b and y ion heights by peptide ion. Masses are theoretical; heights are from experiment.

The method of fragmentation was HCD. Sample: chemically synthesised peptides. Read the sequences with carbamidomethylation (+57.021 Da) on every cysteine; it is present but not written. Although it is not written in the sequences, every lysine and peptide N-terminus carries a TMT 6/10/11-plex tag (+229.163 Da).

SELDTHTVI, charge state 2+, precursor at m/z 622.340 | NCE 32
231.170 ... 3 = y2+
446.245 ... 3 = b2+
456.735 ... 62 = b6++
469.277 ... 3 = y4+
507.259 ... 100 = b7++
556.793 ... 17 = b8++
559.329 ... 3 = b3+
570.325 ... 6 = y5+
674.356 ... 51 = b4+
775.404 ... 38 = b5+
912.462 ... 8 = b6+

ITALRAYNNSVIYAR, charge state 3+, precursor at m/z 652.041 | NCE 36
175.119 ... 100 = y1+
246.156 ... 13 = y2+
343.254 ... 22 = b1+
392.766 ... 20 = b5++
409.219 ... 21 = y3+
428.284 ... 4 = b6++
444.302 ... 15 = b2+
509.816 ... 4 = b7++
515.339 ... 41 = b3+
522.303 ... 26 = y4+
566.837 ... 13 = b8++
621.372 ... 15 = y5+
623.859 ... 23 = b9++
628.423 ... 18 = b4+
663.849 ... 3 = y11++
667.375 ... 62 = b10++
708.404 ... 22 = y6+
716.909 ... 54 = b11++
720.391 ... 2 = y12++
755.910 ... 4 = y13++
773.451 ... 35 = b12++
806.434 ... 21 = y14++
822.447 ... 12 = y7+
854.983 ... 8 = b13++
890.501 ... 9 = b14++
936.490 ... 14 = y8+
1099.553 ... 8 = y9+
1170.590 ... 11 = y10+

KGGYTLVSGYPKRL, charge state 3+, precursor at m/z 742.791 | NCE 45
132.102 ... 5 = y1+
288.203 ... 11 = y2+
322.728 ... 7 = b2++
351.239 ... 28 = b3++
371.760 ... 6 = y4++
432.771 ... 47 = b4++
481.803 ... 5 = y6++
483.295 ... 100 = b5++
539.837 ... 51 = b6++
574.853 ... 6 = y8++
587.428 ... 29 = b1+
589.371 ... 15 = b7++
632.887 ... 6 = b8++
644.450 ... 7 = b2+
661.398 ... 12 = b9++
701.471 ... 14 = b3+
742.514 ... 17 = y4+
864.534 ... 13 = b4+
905.577 ... 6 = y5+
962.598 ... 10 = y6+
965.582 ... 21 = b5+
1049.630 ... 26 = y7+
1078.666 ... 14 = b6+
1148.699 ... 18 = y8+
1261.783 ... 9 = y9+

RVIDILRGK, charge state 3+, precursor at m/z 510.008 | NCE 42
193.639 ... 3 = b1++
243.174 ... 2 = b2++
295.203 ... 5 = y3++
299.716 ... 2 = b3++
351.745 ... 4 = y4++
357.229 ... 48 = b4++
376.276 ... 11 = y1+
386.271 ... 13 = b1+
408.287 ... 100 = y5++
413.771 ... 5 = b5++
433.297 ... 42 = y2+
465.800 ... 2 = y6++
470.313 ... 5 = b6++
485.340 ... 3 = b2+
522.342 ... 3 = y7++
548.364 ... 5 = b7++
571.877 ... 12 = y8++
576.874 ... 2 = b8++
589.398 ... 2 = y3+
598.424 ... 5 = b3+
702.482 ... 2 = y4+
713.451 ... 46 = b4+
815.566 ... 2 = y5+
826.535 ... 4 = b5+
939.619 ... 1 = b6+

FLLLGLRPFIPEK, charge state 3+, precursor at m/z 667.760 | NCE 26
301.689 ... 9 = y3++
376.276 ... 17 = y1+
377.239 ... 12 = b1+
490.323 ... 11 = b2+
521.852 ... 100 = b7++
602.371 ... 44 = y3+
603.407 ... 16 = b3+
614.884 ... 6 = y8++
643.395 ... 16 = y9++
643.913 ... 16 = b9++
699.937 ... 25 = y10++
700.455 ... 33 = b10++
716.491 ... 7 = b4+
756.479 ... 26 = y11++
813.021 ... 31 = y12++
813.503 ... 40 = b12++
959.576 ... 41 = y6+

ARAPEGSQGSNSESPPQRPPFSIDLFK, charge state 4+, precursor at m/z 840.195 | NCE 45
229.158 ... 23 = b2++
301.207 ... 21 = b1+
313.203 ... 3 = b4++
376.276 ... 100 = y1+
377.724 ... 18 = b5++
406.235 ... 5 = b6++
449.751 ... 15 = b7++
457.308 ... 25 = b2+
513.780 ... 29 = b8++
523.344 ... 51 = y2+
528.346 ... 9 = b3+
542.291 ... 38 = b9++
585.807 ... 25 = b10++
636.428 ... 66 = y3+
642.828 ... 45 = b11++
646.876 ... 11 = y9++
686.344 ... 20 = b12++
689.345 ... 3 = b18+++
724.927 ... 3 = y10++
750.866 ... 24 = b13++
754.441 ... 23 = b5+
811.462 ... 11 = b6+
837.482 ... 20 = y12++
864.539 ... 9 = y5+
886.009 ... 22 = y13++
898.494 ... 13 = b7+
929.525 ... 12 = y14++
951.571 ... 13 = y6+
1026.553 ... 11 = b8+
1037.562 ... 10 = y16++
1083.574 ... 9 = b9+
1098.640 ... 7 = y7+
1170.606 ... 8 = b10+
1195.692 ... 11 = y8+
1292.745 ... 27 = y9+
1302.666 ... 4 = y22++
1361.673 ... 4 = b24++
1500.724 ... 9 = b13+

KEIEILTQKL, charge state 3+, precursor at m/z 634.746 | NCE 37
294.218 ... 4 = b1++
358.739 ... 32 = b2++
359.737 ... 3 = y4++
415.281 ... 15 = b3++
416.279 ... 1 = y5++
479.802 ... 100 = b4++
489.360 ... 23 = y2+
536.344 ... 56 = b5++
537.342 ... 6 = y7++
592.886 ... 38 = b6++
593.884 ... 3 = y8++
617.418 ... 18 = y3+
643.410 ... 18 = b7++
707.440 ... 8 = b8++
716.471 ... 4 = b2+
718.466 ... 39 = y4+
829.555 ... 1 = b3+
831.550 ... 20 = y5+
944.634 ... 8 = y6+
958.597 ... 11 = b4+
1071.681 ... 6 = b5+
1073.677 ... 7 = y7+
1184.766 ... 4 = b6+
1186.761 ... 3 = y8+
1315.803 ... 1 = y9+

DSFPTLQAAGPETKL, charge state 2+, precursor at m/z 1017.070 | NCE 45
345.197 ... 92 = b1+
432.229 ... 100 = b2+
489.360 ... 20 = y2+
579.298 ... 65 = b3+
590.407 ... 21 = y3+
676.350 ... 11 = b4+
719.450 ... 2 = y4+
777.398 ... 22 = b5+
816.503 ... 15 = y5+
873.524 ... 17 = y6+
890.482 ... 9 = b6+
944.561 ... 8 = y7+
1015.599 ... 6 = y8+
1018.541 ... 10 = b7+
1089.578 ... 4 = b8+
1143.657 ... 2 = y9+
1160.615 ... 3 = b9+

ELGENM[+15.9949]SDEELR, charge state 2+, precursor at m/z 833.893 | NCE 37
175.119 ... 74 = y1+
288.203 ... 96 = y2+
359.213 ... 100 = b1+
417.246 ... 26 = y3+
472.297 ... 36 = b2+
529.318 ... 21 = b3+
546.288 ... 88 = y4+
658.361 ... 40 = b4+
661.315 ... 18 = y5+
748.347 ... 17 = y6+
772.404 ... 36 = b5+
919.439 ... 3 = b6+
1006.471 ... 1 = b7+
1009.425 ... 1 = y8+
1121.498 ... 4 = b8+
1195.490 ... 2 = y10+
1250.541 ... 1 = b9+
1308.574 ... 2 = y11+
1379.583 ... 2 = b10+
1492.667 ... 1 = b11+